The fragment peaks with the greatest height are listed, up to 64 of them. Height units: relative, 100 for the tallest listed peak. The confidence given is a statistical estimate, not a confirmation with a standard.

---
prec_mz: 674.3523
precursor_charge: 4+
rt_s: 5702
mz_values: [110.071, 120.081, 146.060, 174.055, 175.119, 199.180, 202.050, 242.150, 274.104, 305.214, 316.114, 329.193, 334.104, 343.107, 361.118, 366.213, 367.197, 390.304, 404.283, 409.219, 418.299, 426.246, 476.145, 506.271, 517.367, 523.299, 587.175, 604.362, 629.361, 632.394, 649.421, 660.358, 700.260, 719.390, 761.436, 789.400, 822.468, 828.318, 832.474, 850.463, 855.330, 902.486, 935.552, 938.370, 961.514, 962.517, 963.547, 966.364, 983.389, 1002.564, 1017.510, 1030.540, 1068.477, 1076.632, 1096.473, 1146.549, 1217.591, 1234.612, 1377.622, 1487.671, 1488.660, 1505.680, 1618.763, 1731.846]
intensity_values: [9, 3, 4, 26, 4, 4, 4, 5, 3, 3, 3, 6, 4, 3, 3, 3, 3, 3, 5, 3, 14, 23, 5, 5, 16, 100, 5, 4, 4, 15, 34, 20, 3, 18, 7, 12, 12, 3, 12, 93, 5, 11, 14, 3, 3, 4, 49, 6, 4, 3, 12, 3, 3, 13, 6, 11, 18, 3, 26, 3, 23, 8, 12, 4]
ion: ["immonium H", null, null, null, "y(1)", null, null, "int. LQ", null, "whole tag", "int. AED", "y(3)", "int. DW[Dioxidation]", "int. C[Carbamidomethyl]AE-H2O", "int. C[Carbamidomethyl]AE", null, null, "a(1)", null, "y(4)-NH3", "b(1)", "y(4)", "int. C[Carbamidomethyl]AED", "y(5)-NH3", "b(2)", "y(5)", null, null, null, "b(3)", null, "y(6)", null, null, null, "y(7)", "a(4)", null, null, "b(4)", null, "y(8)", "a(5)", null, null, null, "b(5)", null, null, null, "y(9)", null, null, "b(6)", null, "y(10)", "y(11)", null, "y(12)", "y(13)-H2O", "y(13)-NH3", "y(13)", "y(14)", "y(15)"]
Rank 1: [TMTpro]-LVDW[Dioxidation]IILQC[Carbamidomethyl]AEDIEHPPPGR (high, 90%)
Molecular formula: C114[13C]7H189N29[15N]2O36S
Calculated mass: 2693.3808 Da
Explained intensity: 75%
Cleavages seen: 18 of 19
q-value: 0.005
Protein match: Transgelin-3 (Tagln3, P37805)
Protein's organism: Rattus norvegicus
Residues the ladder does not order: P18-G19

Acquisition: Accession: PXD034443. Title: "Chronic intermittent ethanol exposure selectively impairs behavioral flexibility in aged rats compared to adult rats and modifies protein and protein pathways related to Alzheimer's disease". Material from Rattus norvegicus was analysed. Peptides were produced with trypsin as the protease. The instrument used was Q Exactive HF.